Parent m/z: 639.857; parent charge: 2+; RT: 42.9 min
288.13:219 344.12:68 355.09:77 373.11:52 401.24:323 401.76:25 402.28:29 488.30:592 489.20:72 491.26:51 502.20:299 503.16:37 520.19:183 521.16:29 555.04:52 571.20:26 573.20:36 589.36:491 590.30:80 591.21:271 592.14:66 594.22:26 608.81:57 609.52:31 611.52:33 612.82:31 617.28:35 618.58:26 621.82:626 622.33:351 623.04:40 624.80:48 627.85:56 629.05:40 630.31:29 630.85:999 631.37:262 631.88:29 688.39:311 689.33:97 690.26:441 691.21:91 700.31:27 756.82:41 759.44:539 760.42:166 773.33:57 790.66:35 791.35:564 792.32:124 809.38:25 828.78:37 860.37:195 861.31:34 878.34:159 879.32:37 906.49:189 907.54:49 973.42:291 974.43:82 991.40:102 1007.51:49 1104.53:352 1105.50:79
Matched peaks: y2 +IR 288.13; y3 +L 401.24; y4 +S 488.30; b6 791.35; b7 +S 878.34; b8 +L 991.40; b9 +I 1104.53; b6-H2O 773.33; b7-H2O 860.37; b8-H2O 973.42; prec-H2O++ 630.85; y4 iso1 489.20; b6 iso1 792.32; b7 iso1 879.32; b9 iso1 1105.50
Proposed sequence: LKEEYQSLIR
Confidence: toss-up
Alternatives: FPAGPPSHSLLR (long shot)
The fragments do not clearly separate these candidates.
Measured neutral mass: 1277.699 Da

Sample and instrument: Sampled organism(s): Homo sapiens. Proteins were cut into peptides with trypsin. Measured on LTQ Orbitrap Velos. Fragment masses are of low resolution, good to about 0.5 m/z.